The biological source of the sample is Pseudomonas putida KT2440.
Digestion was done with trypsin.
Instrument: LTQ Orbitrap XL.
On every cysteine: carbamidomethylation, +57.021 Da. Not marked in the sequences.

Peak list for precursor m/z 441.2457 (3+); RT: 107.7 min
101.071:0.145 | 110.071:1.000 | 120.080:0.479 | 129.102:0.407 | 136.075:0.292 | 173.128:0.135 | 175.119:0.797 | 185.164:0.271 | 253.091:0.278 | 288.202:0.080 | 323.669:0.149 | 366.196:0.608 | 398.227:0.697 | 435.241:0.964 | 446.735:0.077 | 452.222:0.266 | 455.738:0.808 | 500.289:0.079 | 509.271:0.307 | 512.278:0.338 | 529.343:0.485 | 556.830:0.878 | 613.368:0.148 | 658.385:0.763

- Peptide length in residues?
  11 residues.

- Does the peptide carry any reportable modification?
  No reportable modification.

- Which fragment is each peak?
  175.119: y1 +R, 288.202: y2 +L, 529.343: y4 +QL, 658.385: y5 +E, 398.227: y6(2+) +H, 455.738: y7(2+) +D, 512.278: y8(2+) +I, 446.735: y7-H2O(2+), 509.271: b5-H2O, 323.669: b6-H2O(2+), 452.222: b8-H2O(2+), 101.071: a1, 435.241: parent-H2O(3+), 253.091: int. DH, 110.071: Imm-H

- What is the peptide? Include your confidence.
  QGLIDHEQLLR (prob. 99%)

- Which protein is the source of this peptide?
  Site-specific recombinase, phage integrase family (PP_2841, Q88J08), residues 77 to 87.